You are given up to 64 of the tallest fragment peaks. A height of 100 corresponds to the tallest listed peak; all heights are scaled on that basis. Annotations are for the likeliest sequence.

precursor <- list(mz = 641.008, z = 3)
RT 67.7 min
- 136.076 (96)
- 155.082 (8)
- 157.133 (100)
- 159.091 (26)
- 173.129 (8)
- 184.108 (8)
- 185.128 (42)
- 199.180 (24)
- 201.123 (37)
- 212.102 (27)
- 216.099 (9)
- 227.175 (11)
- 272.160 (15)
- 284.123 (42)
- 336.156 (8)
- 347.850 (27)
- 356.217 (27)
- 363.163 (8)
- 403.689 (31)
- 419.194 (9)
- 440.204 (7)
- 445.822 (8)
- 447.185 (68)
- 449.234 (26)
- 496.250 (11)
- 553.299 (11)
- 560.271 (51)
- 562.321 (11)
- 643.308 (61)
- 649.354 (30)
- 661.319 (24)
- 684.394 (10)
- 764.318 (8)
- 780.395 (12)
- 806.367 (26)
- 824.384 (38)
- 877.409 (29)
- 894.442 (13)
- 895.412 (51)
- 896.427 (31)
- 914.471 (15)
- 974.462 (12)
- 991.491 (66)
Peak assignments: 199.180 -> a2, 227.175 -> b2, 356.217 -> b3, 449.234 -> y4, 496.250 -> y9^2, 562.321 -> y5, 649.354 -> y6, 684.394 -> b6, 780.395 -> y7, 877.409 -> y8-NH3, 894.442 -> y8, 974.462 -> y9-NH3, 991.491 -> y9
Sequence: LLEISQFVPNMSITNSK (confident, 99%)
Formula: C85H141N21O27S
Explained intensity: 24%
Bonds covered: 9 of 16
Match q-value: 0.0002
Taxon: Saccharomyces cerevisiae
Neutral mass: 1920.002 Da
Order not shown by the fragments: I4-Q6, F7-V8, T14-K17

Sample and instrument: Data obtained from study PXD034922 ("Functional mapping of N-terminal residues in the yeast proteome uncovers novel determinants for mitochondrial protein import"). The specimen is from Saccharomyces cerevisiae. The study tests whether N-terminal acetyltransferases NatA, NatB and NatC bind translating ribosomes that make specific sets of proteins, especially mitochondrial precursors for NatC. Protein A-tagged catalytic subunits (Ard1p, Nat3p, Mak3p) were immunoprecipitated by selective translating ribosome affinity purification, with an untagged strain as control. Co-purified proteins were identified by label-free LC-MS/MS in two independent experiments. Conditions of this sample: strain: BY4741; material: cells; genotype: ARD1-protein A tagged; treatment: bait Ard1p (NatA); extract: IgG affinity purification of translating ribosomes (sel-TRAP). The proteins underwent trypsin digestion. The spectra come from Q Exactive, and fragmentation was by HCD.